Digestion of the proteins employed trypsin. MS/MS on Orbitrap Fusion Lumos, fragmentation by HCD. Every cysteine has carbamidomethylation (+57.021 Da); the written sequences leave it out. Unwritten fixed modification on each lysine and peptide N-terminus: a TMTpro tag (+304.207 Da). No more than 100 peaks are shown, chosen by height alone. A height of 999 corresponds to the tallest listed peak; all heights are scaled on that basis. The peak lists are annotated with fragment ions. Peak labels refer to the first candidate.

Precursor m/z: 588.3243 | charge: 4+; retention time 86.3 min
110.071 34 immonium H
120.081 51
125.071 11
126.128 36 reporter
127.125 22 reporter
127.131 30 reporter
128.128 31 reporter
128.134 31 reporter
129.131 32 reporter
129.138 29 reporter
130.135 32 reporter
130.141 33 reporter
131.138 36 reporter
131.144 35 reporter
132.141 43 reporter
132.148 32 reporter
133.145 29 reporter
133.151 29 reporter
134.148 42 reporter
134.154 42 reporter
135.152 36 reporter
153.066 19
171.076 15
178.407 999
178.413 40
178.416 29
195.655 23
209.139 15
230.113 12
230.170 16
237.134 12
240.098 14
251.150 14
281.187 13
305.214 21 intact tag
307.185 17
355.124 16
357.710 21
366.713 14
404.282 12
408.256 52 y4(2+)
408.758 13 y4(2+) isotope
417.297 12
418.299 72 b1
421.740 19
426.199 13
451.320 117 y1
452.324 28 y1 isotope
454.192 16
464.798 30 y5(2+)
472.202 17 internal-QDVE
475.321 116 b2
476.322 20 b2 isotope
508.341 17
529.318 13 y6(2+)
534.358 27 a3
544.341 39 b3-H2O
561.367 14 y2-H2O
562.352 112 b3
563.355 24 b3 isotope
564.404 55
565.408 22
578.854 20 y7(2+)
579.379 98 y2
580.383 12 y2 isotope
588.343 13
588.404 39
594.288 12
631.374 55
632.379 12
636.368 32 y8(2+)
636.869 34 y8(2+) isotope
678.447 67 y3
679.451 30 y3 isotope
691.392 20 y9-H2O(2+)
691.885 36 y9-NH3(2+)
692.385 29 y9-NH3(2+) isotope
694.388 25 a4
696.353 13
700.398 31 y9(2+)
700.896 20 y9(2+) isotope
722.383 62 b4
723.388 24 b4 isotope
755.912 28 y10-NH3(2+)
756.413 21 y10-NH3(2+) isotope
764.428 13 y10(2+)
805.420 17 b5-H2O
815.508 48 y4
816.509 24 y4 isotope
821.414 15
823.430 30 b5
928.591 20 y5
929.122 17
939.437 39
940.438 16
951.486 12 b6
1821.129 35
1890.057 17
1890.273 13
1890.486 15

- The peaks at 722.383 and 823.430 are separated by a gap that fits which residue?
  The two peaks differ by 101.047; this matches threonine (T), residue mass 101.048.

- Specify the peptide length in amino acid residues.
  15 amino acid residues.

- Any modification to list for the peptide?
  No, none to report.

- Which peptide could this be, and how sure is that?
  IGSCTQQDVELHVQK
Conf.: 0.99